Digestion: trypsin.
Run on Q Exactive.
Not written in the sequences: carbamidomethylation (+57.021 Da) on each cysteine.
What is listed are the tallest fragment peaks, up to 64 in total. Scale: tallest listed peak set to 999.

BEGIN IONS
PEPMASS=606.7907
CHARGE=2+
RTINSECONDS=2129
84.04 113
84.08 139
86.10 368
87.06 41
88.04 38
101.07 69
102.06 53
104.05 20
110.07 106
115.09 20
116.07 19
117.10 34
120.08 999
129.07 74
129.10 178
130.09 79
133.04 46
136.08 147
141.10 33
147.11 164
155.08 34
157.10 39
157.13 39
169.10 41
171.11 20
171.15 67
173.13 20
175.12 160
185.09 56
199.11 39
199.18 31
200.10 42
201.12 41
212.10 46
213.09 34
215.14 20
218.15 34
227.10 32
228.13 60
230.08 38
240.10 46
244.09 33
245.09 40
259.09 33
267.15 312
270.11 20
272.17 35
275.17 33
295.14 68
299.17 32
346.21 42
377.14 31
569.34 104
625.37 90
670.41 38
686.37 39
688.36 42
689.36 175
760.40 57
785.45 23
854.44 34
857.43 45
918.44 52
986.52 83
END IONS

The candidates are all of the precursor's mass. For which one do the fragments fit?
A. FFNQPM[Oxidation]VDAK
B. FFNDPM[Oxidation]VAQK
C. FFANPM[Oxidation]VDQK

B: FFNDPM[Oxidation]VAQK.

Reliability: 0.99
Peak annotations: 84.04 (imm. Q-NH3), 84.08 (imm. K-NH3), 87.06 (imm. N), 88.04 (imm. D), 101.07 (imm. Q), 104.05 (imm. M), 120.08 (imm. F), 129.10 (y1-H2O), 130.09 (y1-NH3), 147.11 (y1), 267.15 (a2), 275.17 (y2), 295.14 (b2), 299.17 (int. VAQ), 346.21 (y3), 377.14 (int. FND), 625.37 (y6-CH4SO), 689.36 (y6), 854.44 (y8-CH4SO), 918.44 (y8)